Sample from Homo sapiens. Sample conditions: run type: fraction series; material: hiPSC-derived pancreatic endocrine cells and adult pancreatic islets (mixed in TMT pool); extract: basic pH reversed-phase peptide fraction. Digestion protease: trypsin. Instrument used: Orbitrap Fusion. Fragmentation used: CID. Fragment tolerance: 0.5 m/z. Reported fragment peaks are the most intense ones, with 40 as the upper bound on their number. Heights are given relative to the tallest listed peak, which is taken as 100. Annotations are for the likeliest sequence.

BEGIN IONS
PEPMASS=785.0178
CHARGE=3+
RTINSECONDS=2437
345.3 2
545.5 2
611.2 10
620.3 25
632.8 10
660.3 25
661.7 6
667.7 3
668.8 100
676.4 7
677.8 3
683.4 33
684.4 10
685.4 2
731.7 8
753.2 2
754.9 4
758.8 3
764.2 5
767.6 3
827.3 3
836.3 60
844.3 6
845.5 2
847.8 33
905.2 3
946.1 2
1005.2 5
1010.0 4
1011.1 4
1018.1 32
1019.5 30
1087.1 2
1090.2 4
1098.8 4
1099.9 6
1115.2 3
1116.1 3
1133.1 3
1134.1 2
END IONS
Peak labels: y5 = 683.4, y8 = 1018.1, y14^2 = 847.8, y15^2 = 905.2, y17^2 = 1005.2, b1 = 345.3, b3 = 545.5, b4 = 660.3, b6 = 844.3, b9^2 = 611.2, b13^2 = 836.3, b15^2 = 946.1, b16^2 = 1010.0, b17^2 = 1090.2, y5 M+1 = 684.4, b6 M+1 = 845.5
Possible identities:
1) (tmt)-DAEDAIYGRN(deam)GYDYGQC(cam)R, 85%
Precursor mass error: +1.5 ppm
Intensity explained: 50%
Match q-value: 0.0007
Protein: Serine/arginine-rich splicing factor 9 (SRSF9, Q13242)
Residues: 64-81
Protein's organism: Homo sapiens
Residues whose order the peaks leave open: A2-E3, A5-I6, Y7-R9, G11-D13, Y14-G15